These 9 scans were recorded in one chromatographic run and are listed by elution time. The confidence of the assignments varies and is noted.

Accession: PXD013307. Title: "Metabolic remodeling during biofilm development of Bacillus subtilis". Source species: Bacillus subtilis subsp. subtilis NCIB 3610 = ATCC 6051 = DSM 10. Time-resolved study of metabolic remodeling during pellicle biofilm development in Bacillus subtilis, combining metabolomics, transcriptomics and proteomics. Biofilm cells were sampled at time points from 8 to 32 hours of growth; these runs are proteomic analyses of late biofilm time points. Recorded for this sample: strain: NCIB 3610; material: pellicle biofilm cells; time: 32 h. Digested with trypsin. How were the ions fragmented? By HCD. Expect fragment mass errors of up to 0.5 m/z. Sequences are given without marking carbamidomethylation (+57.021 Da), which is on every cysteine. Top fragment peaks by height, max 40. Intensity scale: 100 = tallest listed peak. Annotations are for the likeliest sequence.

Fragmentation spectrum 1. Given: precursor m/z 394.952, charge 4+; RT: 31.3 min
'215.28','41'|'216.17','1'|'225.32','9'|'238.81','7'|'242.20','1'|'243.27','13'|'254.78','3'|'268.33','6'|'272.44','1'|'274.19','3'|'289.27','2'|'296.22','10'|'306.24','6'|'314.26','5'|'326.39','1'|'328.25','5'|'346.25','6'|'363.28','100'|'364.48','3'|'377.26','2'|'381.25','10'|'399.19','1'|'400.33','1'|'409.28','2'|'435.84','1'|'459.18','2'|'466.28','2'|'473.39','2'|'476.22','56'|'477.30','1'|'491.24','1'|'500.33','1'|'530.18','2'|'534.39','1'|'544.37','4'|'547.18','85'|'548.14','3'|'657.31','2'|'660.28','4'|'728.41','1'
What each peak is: 243.27 is y2-NH3, 381.25 is b3-H2O
First choice: HNFHDSTLDHLLK
Confidence: 90%
Competing matches: nothing close
Matched intensity: 5% | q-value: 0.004

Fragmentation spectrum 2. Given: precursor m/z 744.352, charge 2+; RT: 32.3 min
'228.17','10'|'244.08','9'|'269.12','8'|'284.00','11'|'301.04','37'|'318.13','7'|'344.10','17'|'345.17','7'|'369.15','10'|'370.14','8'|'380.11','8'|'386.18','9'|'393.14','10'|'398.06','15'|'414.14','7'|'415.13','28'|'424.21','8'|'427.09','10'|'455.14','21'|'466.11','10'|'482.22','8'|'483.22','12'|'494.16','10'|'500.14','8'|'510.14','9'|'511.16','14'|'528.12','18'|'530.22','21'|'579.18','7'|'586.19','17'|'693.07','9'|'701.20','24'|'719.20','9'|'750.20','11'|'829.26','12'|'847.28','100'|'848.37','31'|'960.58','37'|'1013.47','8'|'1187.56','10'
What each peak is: 393.14 is y3, 530.22 is y4, 750.20 is y6, 847.28 is y7, 424.21 is y7++, 960.58 is y8, 1187.56 is y10, 301.04 is b3, 415.13 is b4, 528.12 is b5, 244.08 is y2-H2O, 829.26 is y7-H2O, 284.00 is b3-NH3, 398.06 is b4-NH3, 510.14 is b5-H2O, 511.16 is b5-NH3, 500.14 is a5, 848.37 is y7 isotope
First choice: NGENILPGYHMDK
Confidence: 99%
Competing matches: nothing close
Matched intensity: 62% | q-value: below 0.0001

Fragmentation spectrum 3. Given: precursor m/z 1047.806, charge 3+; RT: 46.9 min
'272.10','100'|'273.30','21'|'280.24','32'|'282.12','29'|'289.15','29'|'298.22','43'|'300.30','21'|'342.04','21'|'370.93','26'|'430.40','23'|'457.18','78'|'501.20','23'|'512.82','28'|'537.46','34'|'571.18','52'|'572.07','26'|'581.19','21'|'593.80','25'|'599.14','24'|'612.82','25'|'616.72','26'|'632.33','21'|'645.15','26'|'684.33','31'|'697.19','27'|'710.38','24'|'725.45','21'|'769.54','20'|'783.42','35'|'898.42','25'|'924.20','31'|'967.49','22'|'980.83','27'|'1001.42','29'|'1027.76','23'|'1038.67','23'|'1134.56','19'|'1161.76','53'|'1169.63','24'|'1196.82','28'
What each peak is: 272.10 is y2, 457.18 is y4, 571.18 is y5, 684.33 is y6, 783.42 is y7, 1001.42 is y9, 501.20 is y9++, 581.19 is y10++, 616.72 is y11++, 725.45 is y13++, 282.12 is b3-H2O, 572.07 is y5 isotope
First choice: TTPVTWDM[+15.9949]NCLEEVCGACSMVINGKPR
Confidence: 90%
Competing matches: nothing close
Matched intensity: 39% | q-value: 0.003

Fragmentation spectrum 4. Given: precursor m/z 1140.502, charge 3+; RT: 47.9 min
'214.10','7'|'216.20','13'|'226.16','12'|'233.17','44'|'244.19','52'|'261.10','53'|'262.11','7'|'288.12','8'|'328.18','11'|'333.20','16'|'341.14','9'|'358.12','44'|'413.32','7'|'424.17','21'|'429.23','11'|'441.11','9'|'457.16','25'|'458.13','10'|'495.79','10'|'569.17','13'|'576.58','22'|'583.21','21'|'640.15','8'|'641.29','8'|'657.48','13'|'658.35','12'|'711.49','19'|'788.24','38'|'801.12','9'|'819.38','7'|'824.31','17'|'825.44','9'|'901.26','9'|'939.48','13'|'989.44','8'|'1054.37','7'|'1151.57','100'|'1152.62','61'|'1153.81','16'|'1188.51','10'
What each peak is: 333.20 is y2, 583.21 is y4, 711.49 is y5, 824.31 is y6, 939.48 is y7, 1054.37 is y8, 1151.57 is y9, 576.58 is y9++, 788.24 is y12++, 244.19 is b2, 358.12 is b3, 457.16 is b4, 226.16 is b2-H2O, 341.14 is b3-NH3, 640.15 is b6-H2O, 641.29 is b6-NH3, 216.20 is a2, 429.23 is a4, 458.13 is b4 isotope, 825.44 is y6 isotope, 1152.62 is y9 isotope
First choice: NENVSNPM[+15.9949]QHYDLSEAPYYPDDLQSYWK
Confidence: 99%
Competing matches: nothing close
Matched intensity: 65% | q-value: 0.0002

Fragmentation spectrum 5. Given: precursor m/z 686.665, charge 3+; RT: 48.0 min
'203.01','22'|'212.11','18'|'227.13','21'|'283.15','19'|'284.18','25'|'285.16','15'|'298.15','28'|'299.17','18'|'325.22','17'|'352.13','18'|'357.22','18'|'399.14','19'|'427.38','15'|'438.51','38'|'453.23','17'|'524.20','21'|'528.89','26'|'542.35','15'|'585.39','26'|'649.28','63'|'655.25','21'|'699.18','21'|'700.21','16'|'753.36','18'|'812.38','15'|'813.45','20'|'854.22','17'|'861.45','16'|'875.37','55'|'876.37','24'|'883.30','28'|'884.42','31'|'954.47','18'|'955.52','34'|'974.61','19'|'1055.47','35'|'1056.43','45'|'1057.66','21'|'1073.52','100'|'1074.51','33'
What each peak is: 453.23 is y3, 227.13 is y3++, 649.28 is y5, 325.22 is y5++, 875.37 is y7, 438.51 is y7++, 1073.52 is y9, 854.22 is b9-H2O, 876.37 is y7 isotope, 1074.51 is y9 isotope
First choice: AQMGDPNASIPTPEPVFMR
Confidence: 60%
Competing matches: nothing close

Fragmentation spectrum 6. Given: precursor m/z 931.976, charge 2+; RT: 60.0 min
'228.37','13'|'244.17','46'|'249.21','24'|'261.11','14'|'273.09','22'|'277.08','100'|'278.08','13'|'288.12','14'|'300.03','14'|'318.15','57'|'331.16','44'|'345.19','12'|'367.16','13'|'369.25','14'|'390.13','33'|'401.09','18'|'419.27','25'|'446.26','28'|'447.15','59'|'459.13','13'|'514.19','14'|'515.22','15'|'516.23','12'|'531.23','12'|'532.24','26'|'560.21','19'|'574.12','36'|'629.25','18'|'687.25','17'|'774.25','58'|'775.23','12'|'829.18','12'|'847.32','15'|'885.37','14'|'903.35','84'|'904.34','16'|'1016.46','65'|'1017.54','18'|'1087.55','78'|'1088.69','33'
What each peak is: 244.17 is y2, 331.16 is y3, 446.26 is y4, 574.12 is y5, 687.25 is y6, 774.25 is y7, 903.35 is y8, 1016.46 is y9, 1087.55 is y10, 318.15 is b3, 447.15 is b4, 560.21 is b5, 847.32 is b8, 885.37 is y8-H2O, 300.03 is b3-H2O, 629.25 is b6-H2O, 532.24 is a5, 775.23 is y7 isotope, 904.34 is y8 isotope, 1017.54 is y9 isotope, 1088.69 is y10 isotope
First choice: GIFELSEAIESLQDSPK
Confidence: 99%
Competing matches: nothing close
Matched intensity: 66% | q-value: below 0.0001

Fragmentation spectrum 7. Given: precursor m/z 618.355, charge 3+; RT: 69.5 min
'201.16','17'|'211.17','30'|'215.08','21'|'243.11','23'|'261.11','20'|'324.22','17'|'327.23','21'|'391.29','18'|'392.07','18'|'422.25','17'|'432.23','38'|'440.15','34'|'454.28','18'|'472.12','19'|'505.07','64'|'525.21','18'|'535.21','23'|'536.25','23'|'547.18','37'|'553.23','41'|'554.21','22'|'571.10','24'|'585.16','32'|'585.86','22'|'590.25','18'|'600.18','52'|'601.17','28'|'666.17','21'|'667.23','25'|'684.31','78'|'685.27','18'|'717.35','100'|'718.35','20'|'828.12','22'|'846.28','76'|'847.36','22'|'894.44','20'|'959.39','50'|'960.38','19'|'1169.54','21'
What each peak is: 432.23 is y4, 547.18 is y5, 717.35 is y7, 846.28 is y8, 959.39 is y9, 1169.54 is y11, 585.16 is y11++, 327.23 is b3, 440.15 is b4, 553.23 is b5, 684.31 is b6, 391.29 is b7++, 894.44 is b8, 422.25 is b4-H2O, 535.21 is b5-H2O, 667.23 is b6-NH3, 685.27 is b6 isotope, 718.35 is y7 isotope, 847.36 is y8 isotope, 960.38 is y9 isotope
First choice: QVVILMPLLEGLDGVEK
Confidence: 99%
Competing matches: nothing close
Matched intensity: 59% | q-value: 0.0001

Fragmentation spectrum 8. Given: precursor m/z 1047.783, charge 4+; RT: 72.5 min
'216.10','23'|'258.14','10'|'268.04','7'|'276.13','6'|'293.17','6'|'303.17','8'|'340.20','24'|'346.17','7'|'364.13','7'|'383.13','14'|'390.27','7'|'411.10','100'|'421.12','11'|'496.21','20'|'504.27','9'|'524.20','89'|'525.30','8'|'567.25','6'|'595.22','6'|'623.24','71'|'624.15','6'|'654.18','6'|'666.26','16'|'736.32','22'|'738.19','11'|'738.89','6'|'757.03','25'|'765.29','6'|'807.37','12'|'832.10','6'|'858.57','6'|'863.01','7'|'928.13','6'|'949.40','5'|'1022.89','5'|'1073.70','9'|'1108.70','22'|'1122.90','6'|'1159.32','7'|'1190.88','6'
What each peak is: 276.13 is y2, 757.03 is y13++, 863.01 is y15++, 1122.90 is y19++, 216.10 is b2, 303.17 is b3, 390.27 is b4, 258.14 is y2-H2O, 504.27 is y4 or b5
First choice: SQSSNDTFPTAM[+15.9949]HVAAVLAVYEQLVPALDQLRNTLDEK
Confidence: 90%
Competing matches: nothing close
Matched intensity: 16% | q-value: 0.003

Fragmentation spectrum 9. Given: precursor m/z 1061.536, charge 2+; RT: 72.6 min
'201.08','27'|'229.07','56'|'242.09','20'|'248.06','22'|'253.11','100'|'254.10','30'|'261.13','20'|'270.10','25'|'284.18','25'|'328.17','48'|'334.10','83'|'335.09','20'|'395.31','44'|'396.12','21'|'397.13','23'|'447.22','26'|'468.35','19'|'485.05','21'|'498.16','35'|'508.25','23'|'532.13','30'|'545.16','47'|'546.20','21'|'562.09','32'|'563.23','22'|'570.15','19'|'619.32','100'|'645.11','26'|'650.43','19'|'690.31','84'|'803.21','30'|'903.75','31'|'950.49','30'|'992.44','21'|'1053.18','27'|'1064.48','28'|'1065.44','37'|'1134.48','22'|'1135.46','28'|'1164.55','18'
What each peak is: 248.06 is y2, 395.31 is y3, 508.25 is y4, 650.43 is y6, 992.44 is y9, 1134.48 is y11, 334.10 is b2, 447.22 is b3, 562.09 is b4
First choice: WM[+15.9949]LDPDDVAAQITAAIFTK
Confidence: 99%
Competing matches: nothing close
Matched intensity: 22% | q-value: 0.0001